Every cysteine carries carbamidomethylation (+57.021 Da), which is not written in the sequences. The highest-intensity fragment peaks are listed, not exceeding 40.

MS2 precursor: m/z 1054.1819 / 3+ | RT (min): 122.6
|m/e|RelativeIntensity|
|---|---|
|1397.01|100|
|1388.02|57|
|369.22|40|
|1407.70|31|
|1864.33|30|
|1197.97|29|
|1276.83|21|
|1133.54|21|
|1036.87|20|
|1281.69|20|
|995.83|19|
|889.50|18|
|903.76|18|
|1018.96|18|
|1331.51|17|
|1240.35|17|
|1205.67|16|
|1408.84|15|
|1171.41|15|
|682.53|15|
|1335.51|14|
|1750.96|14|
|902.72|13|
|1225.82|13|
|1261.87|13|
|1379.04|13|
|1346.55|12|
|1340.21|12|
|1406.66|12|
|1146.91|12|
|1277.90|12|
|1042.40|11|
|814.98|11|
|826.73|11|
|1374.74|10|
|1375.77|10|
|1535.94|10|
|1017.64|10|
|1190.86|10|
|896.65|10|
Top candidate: TTMASFQGAFEKPQFTYDDVDVSLIPPR
Confidence: firm
Lower-ranked matches: none
Chemical formula: C143H214N34O45S | Calculated monoisotopic mass: 3159.5223 Da | Error: +0.5 ppm | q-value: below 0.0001 | Protein: succinate dehydrogenase (sdhA, A0A0H3K851) | Taxon: Staphylococcus aureus | Order not shown by the fragments: T1-A4, G8-F10, K12-Y17, D18-V20, S23-L24, P26-R28
Interpreted peaks:
369.22 y3 +PPR
682.53 y6 +SLI
896.65 y8 +DV
1225.82 y11 +DDV
1197.97 y21²⁺
1261.87 y22²⁺ +Q
1335.51 y23²⁺ +F
1379.04 y24²⁺ +S
1042.40 b10
1171.41 b11 +E
1190.86 b21²⁺
1240.35 b22²⁺ +V
1340.21 b24²⁺ +SL
1397.01 b25²⁺ +I
1281.69 b12-H2O
1331.51 b24-H2O²⁺
1388.02 b25-H2O²⁺
995.83 y9 or y17²⁺

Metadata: The sample was sourced from Staphylococcus aureus subsp. aureus str. Newman. Experimental condition: strain: Newman; material: cells; medium: chemically defined medium without methionine; treatment: methionine addition after methionine deprivation; dose: 10 mM methionine; time: 240 min after methionine addition; method: Orbitrap Elite, label-free. The digestion used trypsin. How were the ions fragmented? By CID. The fragment scans are low resolution (about ±0.5 m/z).